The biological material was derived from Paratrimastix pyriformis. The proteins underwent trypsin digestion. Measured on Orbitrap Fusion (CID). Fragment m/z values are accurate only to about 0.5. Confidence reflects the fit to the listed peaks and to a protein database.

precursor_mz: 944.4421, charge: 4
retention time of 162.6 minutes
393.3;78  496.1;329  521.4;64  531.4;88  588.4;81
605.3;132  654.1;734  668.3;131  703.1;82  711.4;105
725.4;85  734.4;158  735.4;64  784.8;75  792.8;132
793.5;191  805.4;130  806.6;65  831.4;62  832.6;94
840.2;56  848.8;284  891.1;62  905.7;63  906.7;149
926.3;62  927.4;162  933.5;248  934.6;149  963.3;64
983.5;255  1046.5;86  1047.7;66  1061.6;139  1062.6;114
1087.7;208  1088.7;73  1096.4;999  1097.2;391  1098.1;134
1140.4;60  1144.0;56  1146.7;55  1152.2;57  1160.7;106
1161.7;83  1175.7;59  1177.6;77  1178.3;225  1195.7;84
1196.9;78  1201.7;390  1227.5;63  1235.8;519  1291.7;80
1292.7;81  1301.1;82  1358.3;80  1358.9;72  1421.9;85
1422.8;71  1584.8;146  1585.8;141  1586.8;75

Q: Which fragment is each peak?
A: 393.3 is y3, 521.4 is y4, 668.3 is y5, 831.4 is y6, 1046.5 is y8, 1160.7 is y9, 1096.4 is y19 2+, 1177.6 is y20 2+, 1301.1 is y22 2+, 1421.9 is y25 2+, 605.3 is b3, 734.4 is b4, 805.4 is b5, 933.5 is b6, 1061.6 is b8, 531.4 is b8 2+, 1175.7 is b9, 654.1 is b10 2+, 711.4 is b11 2+, 1584.8 is b12, 926.3 is b15 2+, 1152.2 is b20-H2O 2+, 735.4 is b4 isotope, 934.6 is b6 isotope, 1062.6 is b8 isotope, 1161.7 is y9 isotope

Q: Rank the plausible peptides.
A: [TMT6plex]-EFVEAQGANMDYPVAIDPSGYMNTNYFQAFR 99%

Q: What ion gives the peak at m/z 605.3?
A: The identity of the m/z 605.3 peak is b3: the first 3 residues (EFV), charge 1+.